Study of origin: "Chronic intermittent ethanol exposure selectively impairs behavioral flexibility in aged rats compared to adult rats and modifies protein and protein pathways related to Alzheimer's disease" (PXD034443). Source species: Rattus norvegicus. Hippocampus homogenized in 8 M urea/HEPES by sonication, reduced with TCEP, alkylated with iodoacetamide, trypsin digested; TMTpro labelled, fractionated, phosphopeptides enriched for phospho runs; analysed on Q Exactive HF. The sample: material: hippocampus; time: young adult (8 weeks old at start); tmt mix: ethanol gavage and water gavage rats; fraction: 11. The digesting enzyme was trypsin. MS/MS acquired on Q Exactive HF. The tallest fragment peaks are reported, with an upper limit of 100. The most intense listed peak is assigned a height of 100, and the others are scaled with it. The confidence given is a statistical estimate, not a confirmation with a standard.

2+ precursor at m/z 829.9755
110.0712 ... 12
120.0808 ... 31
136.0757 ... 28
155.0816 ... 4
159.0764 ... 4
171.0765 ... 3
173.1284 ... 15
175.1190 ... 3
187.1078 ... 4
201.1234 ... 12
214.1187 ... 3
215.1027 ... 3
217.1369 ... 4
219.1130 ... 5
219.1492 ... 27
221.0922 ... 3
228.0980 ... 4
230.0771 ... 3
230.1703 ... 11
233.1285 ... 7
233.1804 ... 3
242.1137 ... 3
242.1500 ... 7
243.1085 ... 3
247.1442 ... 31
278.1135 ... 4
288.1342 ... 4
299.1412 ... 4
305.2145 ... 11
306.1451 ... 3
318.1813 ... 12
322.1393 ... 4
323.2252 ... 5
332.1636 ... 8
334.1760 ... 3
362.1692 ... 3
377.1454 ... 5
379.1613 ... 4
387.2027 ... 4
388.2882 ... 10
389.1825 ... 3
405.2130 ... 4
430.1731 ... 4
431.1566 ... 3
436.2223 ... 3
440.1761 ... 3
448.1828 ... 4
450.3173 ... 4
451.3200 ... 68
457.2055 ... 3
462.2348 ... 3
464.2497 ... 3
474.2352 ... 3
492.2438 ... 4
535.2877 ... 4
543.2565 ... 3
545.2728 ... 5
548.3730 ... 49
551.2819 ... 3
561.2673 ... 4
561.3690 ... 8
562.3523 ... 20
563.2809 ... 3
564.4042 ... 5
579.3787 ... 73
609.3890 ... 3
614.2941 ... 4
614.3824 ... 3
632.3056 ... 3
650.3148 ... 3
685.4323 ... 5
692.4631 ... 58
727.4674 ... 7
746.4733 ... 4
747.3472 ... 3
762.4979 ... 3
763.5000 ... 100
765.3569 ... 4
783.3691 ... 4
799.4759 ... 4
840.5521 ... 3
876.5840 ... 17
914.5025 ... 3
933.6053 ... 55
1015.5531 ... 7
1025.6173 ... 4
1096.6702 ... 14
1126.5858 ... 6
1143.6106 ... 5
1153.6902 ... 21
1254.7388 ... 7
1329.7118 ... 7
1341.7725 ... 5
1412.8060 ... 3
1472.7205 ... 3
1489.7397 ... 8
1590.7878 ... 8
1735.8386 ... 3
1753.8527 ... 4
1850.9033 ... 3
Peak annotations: 451.32 y1 +K(tmtpro), 579.38 y2 +Q, 692.46 y3 +I, 763.50 y4 +A, 876.58 y5 +I, 933.61 y6 +G, 1096.67 y7 +Y, 1153.69 y8 +G, 1254.74 y9 +T, 1341.77 y10 +S, 1412.81 y11 +A, 247.14 b2 +VF, 318.18 b3 +A, 405.21 b4 +S, 563.28 b6 +TG, 783.37 b8 +YG, 561.37 y2-H2O, 562.35 y2-NH3, 746.47 y4-NH3, 387.20 b4-H2O, 545.27 b6-H2O, 765.36 b8-H2O, 219.15 a2, 535.29 a6, 159.08 internal AS, 219.11 internal FA, 221.09 internal GY, 242.15 internal IQ, 278.11 internal GYG, 288.13 internal FAS-H2O, 306.15 internal FAS, 322.14 internal TGY, 334.18 internal YGI, 379.16 internal TGYG, 120.08 imm F, 136.08 imm Y, 305.21 intact tag
ID: VFASTGYGIAIQK(tmtpro) [99%]
Mods: a TMTpro tag on K13
Mass error: +0.0 ppm
Share of listed intensity explained: 66%
Protein: Glutamate receptor ionotropic, NMDA 2B (Grin2b, Q00960)
Protein positions: 756-768
Precursor neutral mass: 1657.936 Da
Stretches of unproven order: V1-F2